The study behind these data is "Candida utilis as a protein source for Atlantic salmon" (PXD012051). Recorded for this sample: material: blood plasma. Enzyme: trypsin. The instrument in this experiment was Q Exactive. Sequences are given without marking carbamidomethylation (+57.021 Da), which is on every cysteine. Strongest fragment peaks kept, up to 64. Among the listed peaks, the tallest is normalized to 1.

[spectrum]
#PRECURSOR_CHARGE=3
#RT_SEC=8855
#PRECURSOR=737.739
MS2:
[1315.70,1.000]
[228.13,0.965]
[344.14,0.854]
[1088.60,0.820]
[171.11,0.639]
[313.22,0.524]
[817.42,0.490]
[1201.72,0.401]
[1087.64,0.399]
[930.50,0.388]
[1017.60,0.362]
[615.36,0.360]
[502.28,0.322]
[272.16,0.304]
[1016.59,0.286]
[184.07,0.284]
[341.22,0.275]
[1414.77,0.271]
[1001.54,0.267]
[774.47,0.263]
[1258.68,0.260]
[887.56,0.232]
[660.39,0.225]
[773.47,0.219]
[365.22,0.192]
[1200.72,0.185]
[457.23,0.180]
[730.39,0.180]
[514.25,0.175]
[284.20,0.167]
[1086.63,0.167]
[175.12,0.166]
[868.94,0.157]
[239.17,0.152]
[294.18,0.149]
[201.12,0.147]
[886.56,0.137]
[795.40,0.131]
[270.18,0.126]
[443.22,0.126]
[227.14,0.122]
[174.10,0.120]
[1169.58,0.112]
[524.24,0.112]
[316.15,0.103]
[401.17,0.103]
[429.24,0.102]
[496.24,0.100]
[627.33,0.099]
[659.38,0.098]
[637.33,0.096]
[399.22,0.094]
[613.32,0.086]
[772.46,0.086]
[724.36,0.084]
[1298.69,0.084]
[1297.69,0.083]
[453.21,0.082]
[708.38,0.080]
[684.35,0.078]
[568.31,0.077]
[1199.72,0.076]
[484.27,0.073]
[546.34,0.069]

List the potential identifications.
{"AVGLIDDLVGGLSALSDLHAFK": "secure, 99%"}

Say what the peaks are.
171.11 [b2], 228.13 [b3], 270.18 [int VGL], 272.16 [int LSA], 284.20 [int GLI], 294.18 [y2], 313.22 [a4], 316.15 [int LSD], 341.22 [b4], 344.14 [int IDD], 365.22 [y3], 399.22 [int GLID], 429.24 [int LSDL], 443.22 [int DDLV], 453.21 [int SDLH], 457.23 [int LIDD], 484.27 [y4-18], 502.28 [y4], 615.36 [y5], 684.35 [b7], 730.39 [y6], 817.42 [y7], 930.50 [y8], 1001.54 [y9], 1258.68 [y12], 1297.69 [y13-18], 1298.69 [y13-18 M+1], 1315.70 [y13], 1414.77 [y14]

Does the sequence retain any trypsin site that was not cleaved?
None present.